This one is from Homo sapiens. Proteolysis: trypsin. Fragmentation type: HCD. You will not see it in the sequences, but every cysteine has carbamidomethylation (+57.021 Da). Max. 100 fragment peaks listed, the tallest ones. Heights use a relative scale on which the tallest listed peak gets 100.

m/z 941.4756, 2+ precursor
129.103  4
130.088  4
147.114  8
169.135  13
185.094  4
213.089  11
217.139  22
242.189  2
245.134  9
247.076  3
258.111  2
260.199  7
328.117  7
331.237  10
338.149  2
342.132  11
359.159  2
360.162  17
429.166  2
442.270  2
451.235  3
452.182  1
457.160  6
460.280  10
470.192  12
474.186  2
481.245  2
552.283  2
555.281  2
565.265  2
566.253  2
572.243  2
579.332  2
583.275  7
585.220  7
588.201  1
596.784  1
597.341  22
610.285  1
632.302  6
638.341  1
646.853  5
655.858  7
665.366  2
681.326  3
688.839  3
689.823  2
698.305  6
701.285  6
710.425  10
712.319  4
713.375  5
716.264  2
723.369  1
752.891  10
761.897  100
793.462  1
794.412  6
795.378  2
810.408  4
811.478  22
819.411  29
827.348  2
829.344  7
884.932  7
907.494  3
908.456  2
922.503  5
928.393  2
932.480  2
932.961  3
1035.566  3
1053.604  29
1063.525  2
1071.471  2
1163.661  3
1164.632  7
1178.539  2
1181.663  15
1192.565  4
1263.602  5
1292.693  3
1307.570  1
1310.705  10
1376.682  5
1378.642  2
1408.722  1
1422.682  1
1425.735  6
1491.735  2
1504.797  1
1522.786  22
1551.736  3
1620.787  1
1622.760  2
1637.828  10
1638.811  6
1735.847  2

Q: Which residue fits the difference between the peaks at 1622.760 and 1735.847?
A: Observed difference: 113.087. Matching residue: leucine or isoleucine (L/I). Residue mass: 113.084.

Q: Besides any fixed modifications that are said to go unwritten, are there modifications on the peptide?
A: No modification to report.

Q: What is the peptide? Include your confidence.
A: IMDPDEQLETLHEALK (very strong, 99%)

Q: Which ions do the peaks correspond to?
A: 129.10 = y1-H2O, 130.09 = y1-NH3, 147.11 = y1, 185.09 = internal-DP-CO, 213.09 = internal-DP, 217.14 = a2, 242.19 = y2-H2O, 245.13 = b2, 247.08 = internal-MD, 258.11 = internal-EQ, 260.20 = y2, 328.12 = internal-DPD, 331.24 = y3, 338.15 = internal-HEA, 342.13 = internal-PDE, 360.16 = b3, 442.27 = y4-H2O, 451.24 = internal-LHEA, 457.16 = internal-DPDE, 460.28 = y4, 470.19 = internal-PDEQ, 481.25 = internal-ETLH, 572.24 = b5, 579.33 = y5-H2O, 583.28 = internal-PDEQL, 597.34 = y5, 646.85 = y11-H2O++, 655.86 = y11++, 701.29 = b6, 710.43 = y6, 712.32 = internal-PDEQLE, 713.38 = y12++, 752.89 = y13-H2O++, 761.90 = y13++, 793.46 = y7-H2O, 810.41 = y14-H2O++, 811.48 = y7, 819.41 = y14++, 829.34 = b7, 884.93 = y15++, 922.50 = y8-H2O, 932.96 = p-NH3++, 1053.60 = y9, 1071.47 = b9, 1163.66 = y10-H2O, 1164.63 = y10-NH3, 1181.66 = y10, 1292.69 = y11-H2O, 1310.71 = y11, 1425.74 = y12, 1522.79 = y13, 1620.79 = y14-NH3, 1622.76 = b14, 1637.83 = y14, 1735.85 = b15

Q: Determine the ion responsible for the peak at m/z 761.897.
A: Peak at m/z 761.897, assigned y13++: the last 13 residues (PDEQLETLHEALK), charge 2+.

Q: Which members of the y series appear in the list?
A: y1, y2, y3, y4, y5, y6, y7, y9, y10, y11, y12, y13, y14 and y15.

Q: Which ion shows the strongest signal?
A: m/z: 761.897 | Ion: y13++ | Description: the last 13 residues (PDEQLETLHEALK), charge 2+

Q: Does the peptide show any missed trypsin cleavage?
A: Missed cleavages: none.